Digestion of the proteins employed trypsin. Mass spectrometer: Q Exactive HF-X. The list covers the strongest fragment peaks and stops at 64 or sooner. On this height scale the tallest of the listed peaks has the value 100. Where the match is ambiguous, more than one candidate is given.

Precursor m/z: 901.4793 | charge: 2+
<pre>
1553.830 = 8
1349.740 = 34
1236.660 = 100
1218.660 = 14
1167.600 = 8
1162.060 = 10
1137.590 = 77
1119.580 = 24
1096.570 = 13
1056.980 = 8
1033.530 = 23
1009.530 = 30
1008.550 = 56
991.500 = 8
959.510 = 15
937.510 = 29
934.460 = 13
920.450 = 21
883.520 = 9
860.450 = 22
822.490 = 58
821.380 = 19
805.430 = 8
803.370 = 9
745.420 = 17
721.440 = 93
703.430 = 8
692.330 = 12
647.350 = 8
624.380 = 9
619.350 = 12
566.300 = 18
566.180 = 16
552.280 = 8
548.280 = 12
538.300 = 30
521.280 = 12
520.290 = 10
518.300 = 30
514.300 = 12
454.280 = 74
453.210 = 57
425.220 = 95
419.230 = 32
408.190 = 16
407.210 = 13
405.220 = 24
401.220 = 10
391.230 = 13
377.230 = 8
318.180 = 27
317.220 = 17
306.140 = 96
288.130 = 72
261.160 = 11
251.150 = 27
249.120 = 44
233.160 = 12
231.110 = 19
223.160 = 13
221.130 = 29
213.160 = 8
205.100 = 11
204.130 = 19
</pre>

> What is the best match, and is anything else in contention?
FTGFIVEADTPGIHIGK - 0.99

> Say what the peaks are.
1236.660 (y12), 306.140 (b3), 425.220 (a4), 721.440 (y7), 1137.590 (y11), 454.280 (y4), 288.130 (b3-H2O), 822.490 (y8), 453.210 (b4), 1008.550 (y10), 249.120 (b2), 1349.740 (y13), 419.230 (internal TGFI), 538.300 (a5), 937.510 (y9), 221.130 (a2), 251.150 (internal IH), 318.180 (internal GFI), 1119.580 (y11-H2O), 231.110 (b2-H2O), 566.300 (b5), 317.220 (y3), 1218.660 (y12-H2O), 548.280 (b5-H2O), 261.160 (internal FI), 624.380 (y6), 1553.830 (y15), 213.160 (internal IV), 647.350 (b6-H2O)

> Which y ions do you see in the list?
y3, y4, y6, y7, y8, y9, y10, y11, y12, y13 and y15.

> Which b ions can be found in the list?
b2, b3, b4 and b5.

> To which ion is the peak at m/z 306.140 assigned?
The identity of the m/z 306.140 peak is b3: the first 3 residues (FTG), charge 1+.

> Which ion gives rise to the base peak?
The peak at m/z 1236.660 belongs to y12, i.e. the last 12 residues (VEADTPGIHIGK), charge 1+.